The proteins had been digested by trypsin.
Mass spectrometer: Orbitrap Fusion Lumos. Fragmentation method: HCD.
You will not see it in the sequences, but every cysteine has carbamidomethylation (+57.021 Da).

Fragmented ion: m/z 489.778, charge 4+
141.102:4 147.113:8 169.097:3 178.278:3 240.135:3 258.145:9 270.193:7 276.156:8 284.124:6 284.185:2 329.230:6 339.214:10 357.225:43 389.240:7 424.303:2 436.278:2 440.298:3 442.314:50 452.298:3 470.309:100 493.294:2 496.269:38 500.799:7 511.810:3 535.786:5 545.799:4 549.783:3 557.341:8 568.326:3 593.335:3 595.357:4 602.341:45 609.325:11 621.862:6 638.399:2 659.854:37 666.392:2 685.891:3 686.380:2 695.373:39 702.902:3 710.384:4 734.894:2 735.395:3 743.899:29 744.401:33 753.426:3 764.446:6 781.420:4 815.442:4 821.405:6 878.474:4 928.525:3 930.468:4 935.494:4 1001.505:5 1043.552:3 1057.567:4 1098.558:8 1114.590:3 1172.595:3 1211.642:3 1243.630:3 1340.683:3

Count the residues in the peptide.
The peptide has 17 residues.

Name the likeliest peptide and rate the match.
RLSLPADIRIPDGYLEK, 0.99

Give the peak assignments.
- 141.102: int PA-CO
- 147.113: y1
- 169.097: int PA
- 258.145: y2-H2O
- 270.193: b2
- 276.156: y2
- 284.124: int PAD
- 284.185: b5 2+
- 329.230: a3
- 339.214: b3-H2O
- 357.225: b3
- 389.240: y3
- 442.314: a4
- 452.298: b4-H2O
- 470.309: b4
- 496.269: y13 3+
- 511.810: b9 2+
- 545.799: y9 2+
- 593.335: y10-H2O 2+
- 602.341: y10 2+
- 609.325: y5
- 638.399: b6
- 659.854: y11 2+
- 666.392: int PADIRI
- 695.373: y12 2+
- 702.902: b13 2+
- 734.894: y13-H2O 2+
- 735.395: y13-H2O 2+ isotope
- 743.899: y13 2+
- 744.401: y13 2+ isotope
- 753.426: b7
- 821.405: y7